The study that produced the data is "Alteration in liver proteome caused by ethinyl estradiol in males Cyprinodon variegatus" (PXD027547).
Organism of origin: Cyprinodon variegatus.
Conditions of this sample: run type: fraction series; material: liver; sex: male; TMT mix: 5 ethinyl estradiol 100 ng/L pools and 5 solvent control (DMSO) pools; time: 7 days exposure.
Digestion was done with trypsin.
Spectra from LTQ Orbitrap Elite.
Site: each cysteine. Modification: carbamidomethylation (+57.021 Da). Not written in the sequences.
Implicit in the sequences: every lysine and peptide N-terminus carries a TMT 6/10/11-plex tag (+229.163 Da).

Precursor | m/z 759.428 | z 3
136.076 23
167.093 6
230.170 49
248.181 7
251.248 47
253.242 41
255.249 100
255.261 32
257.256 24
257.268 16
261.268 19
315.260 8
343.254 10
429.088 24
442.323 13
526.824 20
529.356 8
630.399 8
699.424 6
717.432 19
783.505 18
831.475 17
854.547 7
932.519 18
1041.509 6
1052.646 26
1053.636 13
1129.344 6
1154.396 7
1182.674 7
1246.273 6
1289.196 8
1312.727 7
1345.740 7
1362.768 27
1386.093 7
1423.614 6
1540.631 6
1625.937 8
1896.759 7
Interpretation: LVSTSNTYEPTAPGKPR
Confidence: high
Formula: C95[13C]8H168N24[15N]2O31 | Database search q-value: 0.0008
Identified fragments:
783.51	y5
854.55	y6
1052.65	y8
526.82	y8^2
343.25	b1
442.32	b2
529.36	b3
630.40	b4
717.43	b5
831.48	b6
932.52	b7
699.42	b5-H2O
315.26	a1
136.08	imm(Y)
230.17	cleaved tag